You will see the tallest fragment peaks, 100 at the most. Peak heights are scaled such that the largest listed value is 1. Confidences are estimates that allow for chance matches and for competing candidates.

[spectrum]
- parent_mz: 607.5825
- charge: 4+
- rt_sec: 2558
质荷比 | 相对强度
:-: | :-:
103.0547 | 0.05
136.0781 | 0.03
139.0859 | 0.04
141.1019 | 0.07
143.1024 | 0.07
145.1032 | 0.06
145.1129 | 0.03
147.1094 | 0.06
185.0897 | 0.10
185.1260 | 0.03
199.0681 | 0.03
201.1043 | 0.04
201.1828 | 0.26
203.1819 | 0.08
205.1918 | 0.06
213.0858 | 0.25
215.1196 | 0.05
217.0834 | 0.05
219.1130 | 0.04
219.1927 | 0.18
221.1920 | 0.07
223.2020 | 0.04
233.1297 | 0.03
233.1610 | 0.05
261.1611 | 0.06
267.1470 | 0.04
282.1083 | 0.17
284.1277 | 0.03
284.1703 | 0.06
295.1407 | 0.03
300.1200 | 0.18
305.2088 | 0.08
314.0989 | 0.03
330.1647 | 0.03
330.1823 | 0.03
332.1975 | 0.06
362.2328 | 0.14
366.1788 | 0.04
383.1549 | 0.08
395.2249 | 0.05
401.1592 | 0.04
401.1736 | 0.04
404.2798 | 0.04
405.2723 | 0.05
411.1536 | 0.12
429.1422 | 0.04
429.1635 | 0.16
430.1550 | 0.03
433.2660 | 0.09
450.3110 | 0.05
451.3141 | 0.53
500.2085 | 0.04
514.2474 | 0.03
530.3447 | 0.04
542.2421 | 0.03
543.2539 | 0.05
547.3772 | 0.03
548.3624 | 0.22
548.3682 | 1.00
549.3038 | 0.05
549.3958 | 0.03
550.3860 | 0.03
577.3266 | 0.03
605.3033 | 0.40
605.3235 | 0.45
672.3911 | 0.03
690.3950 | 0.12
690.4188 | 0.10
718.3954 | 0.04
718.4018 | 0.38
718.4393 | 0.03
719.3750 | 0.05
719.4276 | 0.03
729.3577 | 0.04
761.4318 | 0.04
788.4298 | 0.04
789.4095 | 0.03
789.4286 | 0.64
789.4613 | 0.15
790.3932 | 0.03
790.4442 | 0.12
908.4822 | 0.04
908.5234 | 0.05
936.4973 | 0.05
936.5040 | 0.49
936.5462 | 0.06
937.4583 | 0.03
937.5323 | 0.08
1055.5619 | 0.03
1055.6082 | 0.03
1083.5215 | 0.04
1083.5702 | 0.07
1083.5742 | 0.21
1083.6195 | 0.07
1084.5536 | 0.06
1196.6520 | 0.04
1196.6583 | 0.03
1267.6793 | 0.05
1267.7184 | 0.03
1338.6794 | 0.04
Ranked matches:
- [iTRAQ8plex]-GADGIAFFIAAPDSEIPK[iTRAQ8plex]: 99%
Modifications: an iTRAQ 8-plex tag on the N-terminus and an iTRAQ 8-plex tag on K18
Elemental formula: C98[13C]14H175N25[15N]2O32
Bonds covered: 11 of 17
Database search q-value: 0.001
Measured neutral mass: 2426.301 Da
Cleavage: one end was not made by the enzyme
Stretches of unproven order: D3-G4, A11-I16
Annotated peaks:
  548.37 y2
  789.43 b6
  451.31 y1
  936.50 b7
  605.32 b4
  718.40 b5
  213.09 int. PD
  1083.57 b8
  300.12 int. PDS
  282.11 int. PDS-18
  362.23 b1
  185.09 int. PD-28
  433.27 b2
  305.21 cleaved tag
  332.20 int. IAF
  1267.68 b10
  405.27 a2
  366.18 int. AFF
  219.11 int. AF
  267.15 int. FF-28
  295.14 int. FF
  542.24 int. PDSEI
  185.13 int. IA
  1196.66 b9
  330.16 int. SEI

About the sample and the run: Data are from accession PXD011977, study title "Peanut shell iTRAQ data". The sample was obtained from Arachis hypogaea. Sample conditions: run type: fraction series; material: shell; extract: high-pH reversed-phase peptide fraction; itraq channels: mixed treatment conditions. The digestion used trypsin. Spectrometer: TripleTOF 5600.